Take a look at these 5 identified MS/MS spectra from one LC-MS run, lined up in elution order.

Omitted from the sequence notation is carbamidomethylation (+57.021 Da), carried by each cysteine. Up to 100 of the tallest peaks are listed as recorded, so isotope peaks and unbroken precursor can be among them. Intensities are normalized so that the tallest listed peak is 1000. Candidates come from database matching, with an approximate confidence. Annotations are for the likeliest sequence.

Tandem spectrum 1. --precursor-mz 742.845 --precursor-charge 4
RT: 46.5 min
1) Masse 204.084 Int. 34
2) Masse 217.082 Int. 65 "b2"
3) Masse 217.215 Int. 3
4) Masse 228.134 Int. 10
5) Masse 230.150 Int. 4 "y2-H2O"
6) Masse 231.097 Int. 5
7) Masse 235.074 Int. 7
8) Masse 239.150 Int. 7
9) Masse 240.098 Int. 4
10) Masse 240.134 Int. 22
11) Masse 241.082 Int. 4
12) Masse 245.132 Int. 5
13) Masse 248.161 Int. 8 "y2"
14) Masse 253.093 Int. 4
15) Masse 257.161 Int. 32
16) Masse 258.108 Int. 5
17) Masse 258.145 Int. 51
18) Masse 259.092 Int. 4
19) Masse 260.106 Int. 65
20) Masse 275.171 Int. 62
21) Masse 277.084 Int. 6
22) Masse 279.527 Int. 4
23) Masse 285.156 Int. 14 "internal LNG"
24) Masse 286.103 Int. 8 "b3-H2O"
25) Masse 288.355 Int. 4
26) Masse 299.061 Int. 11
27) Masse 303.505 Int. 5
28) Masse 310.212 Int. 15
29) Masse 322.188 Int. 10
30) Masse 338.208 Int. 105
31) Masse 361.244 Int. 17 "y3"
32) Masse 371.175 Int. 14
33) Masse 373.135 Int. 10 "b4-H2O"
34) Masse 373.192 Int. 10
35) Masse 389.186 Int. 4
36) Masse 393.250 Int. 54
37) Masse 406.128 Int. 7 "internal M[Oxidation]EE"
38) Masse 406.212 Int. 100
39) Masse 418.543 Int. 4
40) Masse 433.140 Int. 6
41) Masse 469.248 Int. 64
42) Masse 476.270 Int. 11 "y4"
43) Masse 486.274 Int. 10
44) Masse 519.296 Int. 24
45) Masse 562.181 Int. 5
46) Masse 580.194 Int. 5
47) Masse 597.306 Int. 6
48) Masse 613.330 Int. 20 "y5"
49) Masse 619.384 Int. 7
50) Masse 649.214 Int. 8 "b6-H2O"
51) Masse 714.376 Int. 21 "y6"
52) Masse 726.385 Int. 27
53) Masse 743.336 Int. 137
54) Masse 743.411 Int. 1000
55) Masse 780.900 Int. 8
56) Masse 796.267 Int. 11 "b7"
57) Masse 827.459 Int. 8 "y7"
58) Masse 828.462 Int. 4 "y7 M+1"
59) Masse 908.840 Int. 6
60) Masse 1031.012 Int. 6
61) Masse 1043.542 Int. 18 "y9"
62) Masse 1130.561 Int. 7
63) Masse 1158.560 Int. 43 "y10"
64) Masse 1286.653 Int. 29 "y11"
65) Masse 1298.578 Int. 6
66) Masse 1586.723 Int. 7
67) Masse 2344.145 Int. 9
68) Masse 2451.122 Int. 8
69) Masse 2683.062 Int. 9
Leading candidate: SESSM[Oxidation]EELNGIDTSSVKDSELTHDLTK
Confidence: 90%

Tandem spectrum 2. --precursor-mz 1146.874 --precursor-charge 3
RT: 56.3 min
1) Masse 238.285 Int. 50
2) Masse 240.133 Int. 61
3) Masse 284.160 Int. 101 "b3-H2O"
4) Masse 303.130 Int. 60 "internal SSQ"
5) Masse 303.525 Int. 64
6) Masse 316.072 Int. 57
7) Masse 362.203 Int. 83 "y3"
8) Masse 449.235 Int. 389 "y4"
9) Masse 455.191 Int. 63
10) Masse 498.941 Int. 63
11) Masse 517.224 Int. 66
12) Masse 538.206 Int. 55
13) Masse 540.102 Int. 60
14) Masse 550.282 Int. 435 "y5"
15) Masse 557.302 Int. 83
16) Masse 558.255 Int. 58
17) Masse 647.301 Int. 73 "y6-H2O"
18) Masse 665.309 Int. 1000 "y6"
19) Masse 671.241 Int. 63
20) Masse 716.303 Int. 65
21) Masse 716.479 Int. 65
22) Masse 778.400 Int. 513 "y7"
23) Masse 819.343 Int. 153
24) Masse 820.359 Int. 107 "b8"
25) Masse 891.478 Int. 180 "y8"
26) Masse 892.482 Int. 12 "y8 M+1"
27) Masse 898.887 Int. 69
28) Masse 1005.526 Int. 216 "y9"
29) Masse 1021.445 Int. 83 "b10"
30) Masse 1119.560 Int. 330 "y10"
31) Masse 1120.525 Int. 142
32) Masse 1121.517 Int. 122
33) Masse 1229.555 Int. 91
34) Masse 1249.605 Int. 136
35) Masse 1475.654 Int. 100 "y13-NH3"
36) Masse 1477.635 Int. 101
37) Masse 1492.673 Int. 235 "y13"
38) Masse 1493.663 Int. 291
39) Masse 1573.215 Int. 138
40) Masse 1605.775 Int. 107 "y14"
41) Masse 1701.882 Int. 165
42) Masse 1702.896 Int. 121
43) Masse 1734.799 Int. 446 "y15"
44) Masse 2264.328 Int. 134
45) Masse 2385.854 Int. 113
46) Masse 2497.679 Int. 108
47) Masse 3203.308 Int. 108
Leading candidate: TTVSSQDTSNVSGGVNGIEIDEENNLIDTSNTK
Confidence: 90%

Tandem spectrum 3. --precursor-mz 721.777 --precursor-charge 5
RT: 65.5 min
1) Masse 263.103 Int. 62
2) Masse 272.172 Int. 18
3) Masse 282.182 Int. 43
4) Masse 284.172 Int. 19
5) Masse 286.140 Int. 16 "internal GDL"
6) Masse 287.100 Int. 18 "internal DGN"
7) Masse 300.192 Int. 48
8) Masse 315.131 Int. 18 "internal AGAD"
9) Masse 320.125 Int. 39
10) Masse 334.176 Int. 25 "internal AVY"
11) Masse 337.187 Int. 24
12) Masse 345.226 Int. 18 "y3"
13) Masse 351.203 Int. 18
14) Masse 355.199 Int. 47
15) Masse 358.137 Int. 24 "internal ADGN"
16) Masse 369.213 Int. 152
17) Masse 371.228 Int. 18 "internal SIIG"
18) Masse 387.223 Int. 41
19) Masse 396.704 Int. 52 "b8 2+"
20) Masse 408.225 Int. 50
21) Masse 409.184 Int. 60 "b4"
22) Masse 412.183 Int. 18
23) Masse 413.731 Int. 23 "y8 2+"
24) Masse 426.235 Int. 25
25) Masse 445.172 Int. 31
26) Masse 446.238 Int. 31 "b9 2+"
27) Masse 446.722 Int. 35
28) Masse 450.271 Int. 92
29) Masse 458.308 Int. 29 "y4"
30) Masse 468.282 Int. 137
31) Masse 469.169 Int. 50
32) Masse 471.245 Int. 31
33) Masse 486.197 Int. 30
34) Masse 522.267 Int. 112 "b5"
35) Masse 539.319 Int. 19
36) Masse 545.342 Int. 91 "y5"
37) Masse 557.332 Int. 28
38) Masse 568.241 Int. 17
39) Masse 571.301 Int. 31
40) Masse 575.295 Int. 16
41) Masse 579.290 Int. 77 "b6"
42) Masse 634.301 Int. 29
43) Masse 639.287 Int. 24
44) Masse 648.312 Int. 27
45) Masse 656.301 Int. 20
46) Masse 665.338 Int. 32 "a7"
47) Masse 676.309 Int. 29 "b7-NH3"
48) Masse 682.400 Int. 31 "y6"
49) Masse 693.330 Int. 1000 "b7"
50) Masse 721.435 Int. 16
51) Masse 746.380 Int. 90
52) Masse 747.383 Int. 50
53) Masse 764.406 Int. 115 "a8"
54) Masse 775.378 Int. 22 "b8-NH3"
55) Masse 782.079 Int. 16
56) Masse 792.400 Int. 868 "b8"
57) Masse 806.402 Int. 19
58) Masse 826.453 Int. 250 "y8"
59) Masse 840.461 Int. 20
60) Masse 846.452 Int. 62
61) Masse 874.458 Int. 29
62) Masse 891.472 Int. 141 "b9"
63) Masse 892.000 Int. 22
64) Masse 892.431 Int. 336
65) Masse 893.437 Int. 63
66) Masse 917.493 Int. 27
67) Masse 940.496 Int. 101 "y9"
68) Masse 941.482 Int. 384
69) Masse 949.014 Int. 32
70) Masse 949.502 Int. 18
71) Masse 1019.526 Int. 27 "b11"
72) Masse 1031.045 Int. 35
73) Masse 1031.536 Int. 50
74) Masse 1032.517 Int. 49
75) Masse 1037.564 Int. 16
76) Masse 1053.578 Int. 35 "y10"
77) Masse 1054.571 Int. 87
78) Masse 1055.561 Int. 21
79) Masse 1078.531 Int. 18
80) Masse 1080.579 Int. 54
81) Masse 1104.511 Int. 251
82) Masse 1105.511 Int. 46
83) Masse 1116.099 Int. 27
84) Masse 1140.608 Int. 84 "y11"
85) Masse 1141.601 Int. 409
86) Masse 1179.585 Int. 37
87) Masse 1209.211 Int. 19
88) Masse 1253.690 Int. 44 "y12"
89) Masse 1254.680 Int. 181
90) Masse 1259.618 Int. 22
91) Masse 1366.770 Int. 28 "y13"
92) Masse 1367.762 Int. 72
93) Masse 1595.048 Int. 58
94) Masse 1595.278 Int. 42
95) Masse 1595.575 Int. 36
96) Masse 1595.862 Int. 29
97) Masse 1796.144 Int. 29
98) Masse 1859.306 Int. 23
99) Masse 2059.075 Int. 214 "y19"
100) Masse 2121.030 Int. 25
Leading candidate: HVGDLGNVVAGADGNAVYNATDKLISLNGSHSIIGR
Confidence: 99%

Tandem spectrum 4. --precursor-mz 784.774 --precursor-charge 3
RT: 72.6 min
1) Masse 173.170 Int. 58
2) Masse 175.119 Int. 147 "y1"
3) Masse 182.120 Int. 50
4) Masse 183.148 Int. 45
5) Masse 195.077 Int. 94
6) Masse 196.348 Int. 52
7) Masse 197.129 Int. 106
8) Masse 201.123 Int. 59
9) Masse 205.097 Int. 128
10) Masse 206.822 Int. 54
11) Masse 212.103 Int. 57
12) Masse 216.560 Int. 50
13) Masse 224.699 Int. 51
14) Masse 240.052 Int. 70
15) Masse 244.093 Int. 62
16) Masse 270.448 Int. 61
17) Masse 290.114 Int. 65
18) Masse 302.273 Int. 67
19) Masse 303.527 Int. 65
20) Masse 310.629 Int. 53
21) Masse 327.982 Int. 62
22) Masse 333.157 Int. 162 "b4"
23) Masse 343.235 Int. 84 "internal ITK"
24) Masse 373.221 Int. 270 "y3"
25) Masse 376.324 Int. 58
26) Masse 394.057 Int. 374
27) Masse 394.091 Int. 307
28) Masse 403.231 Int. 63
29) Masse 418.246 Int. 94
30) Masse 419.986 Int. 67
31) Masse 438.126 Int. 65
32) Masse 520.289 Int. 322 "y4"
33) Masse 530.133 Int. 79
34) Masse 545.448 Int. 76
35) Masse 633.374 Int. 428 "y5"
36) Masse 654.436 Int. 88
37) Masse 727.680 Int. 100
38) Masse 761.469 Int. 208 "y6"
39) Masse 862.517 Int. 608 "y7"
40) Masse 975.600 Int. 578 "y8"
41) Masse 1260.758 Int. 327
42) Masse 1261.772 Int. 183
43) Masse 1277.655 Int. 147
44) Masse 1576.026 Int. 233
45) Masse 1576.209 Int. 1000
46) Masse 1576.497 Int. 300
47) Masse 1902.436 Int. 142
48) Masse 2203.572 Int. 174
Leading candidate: AGFGLANEGFKTAIITKLFPTR
Confidence: 90%

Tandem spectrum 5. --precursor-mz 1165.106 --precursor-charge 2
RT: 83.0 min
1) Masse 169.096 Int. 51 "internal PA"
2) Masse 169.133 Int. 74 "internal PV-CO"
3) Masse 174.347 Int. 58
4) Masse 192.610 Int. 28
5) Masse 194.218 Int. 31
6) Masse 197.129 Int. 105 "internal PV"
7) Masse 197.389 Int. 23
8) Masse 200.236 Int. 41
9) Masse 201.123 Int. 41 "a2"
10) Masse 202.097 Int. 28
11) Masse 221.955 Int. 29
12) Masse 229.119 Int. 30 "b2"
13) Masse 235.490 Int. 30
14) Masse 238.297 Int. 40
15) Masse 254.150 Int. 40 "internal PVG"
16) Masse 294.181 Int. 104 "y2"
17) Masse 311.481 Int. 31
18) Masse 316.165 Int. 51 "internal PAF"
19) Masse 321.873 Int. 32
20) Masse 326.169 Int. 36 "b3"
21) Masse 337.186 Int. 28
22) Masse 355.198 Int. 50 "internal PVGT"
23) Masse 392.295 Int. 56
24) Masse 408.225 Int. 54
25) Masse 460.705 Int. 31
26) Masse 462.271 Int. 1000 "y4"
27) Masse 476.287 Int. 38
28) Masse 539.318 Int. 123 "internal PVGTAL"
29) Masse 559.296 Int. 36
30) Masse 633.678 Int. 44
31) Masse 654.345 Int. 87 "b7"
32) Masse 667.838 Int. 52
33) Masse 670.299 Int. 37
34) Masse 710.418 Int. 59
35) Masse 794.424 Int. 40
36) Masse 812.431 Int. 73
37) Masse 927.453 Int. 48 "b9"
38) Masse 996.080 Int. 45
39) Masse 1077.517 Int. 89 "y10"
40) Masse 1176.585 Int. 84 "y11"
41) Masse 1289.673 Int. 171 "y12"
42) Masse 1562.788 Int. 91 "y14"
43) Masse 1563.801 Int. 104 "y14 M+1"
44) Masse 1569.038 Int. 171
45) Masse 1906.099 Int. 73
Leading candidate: DIPVGTALCIIVQDDSAVPAFK
Confidence: 90%

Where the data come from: Derived from Schistosoma mansoni. Experimental condition: material: esophageal fragment; time: adult, 45 days after mouse infection. Proteolysis was carried out with trypsin.